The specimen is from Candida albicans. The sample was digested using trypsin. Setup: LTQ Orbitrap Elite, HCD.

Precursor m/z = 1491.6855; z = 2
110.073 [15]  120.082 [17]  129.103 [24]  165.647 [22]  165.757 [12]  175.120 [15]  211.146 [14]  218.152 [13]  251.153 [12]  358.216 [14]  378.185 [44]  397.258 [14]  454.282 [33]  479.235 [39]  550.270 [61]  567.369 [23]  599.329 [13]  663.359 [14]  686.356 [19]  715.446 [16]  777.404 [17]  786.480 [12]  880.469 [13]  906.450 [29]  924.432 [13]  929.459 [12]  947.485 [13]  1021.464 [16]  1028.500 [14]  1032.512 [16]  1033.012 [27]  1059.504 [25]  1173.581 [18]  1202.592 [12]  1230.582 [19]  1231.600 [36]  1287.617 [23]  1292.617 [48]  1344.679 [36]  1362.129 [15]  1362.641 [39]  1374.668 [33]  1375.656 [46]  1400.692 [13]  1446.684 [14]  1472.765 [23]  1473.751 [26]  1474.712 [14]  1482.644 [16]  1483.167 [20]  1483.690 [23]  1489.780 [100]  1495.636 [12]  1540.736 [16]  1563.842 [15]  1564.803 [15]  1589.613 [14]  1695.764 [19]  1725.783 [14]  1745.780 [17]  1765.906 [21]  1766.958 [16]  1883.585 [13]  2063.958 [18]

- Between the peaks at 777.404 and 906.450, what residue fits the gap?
  That is a gap of 129.046, so it matches glutamate (E) (residue mass 129.043).

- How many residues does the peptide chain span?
  It has 27 residues.

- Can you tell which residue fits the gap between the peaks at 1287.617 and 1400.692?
  Peak-to-peak difference 113.075; matches leucine or isoleucine (L/I), residue mass 113.084.

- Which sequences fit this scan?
    TGTPLFSSHMLDLSEETDDENIATC[+57.0215]AK	confident, 99%

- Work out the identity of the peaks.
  [(218.15, "y2"), (378.19, "y3"), (479.24, "y4"), (550.27, "y5"), (663.36, "y6"), (777.40, "y7"), (906.45, "y8"), (1021.46, "y9"), (1495.64, "y13"), (1695.76, "y15"), (1362.13, "y24^2+"), (1059.50, "b10"), (1287.62, "b12"), (1400.69, "b13"), (129.10, "y1-18"), (599.33, "b6-18"), (686.36, "b7-18"), (1483.17, "precursor-17^2+"), (358.22, "PLF internal"), (110.07, "H immonium"), (120.08, "F immonium"), (1362.64, "y24^2+ isotope")]

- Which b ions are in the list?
  b10, b12 and b13.

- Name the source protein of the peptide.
  Fructose-bisphosphate aldolase (FBA1, Q9URB4), residues 133 to 159.

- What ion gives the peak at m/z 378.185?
  It is y3 at m/z 378.185: the last 3 residues (CAK), charge 1+.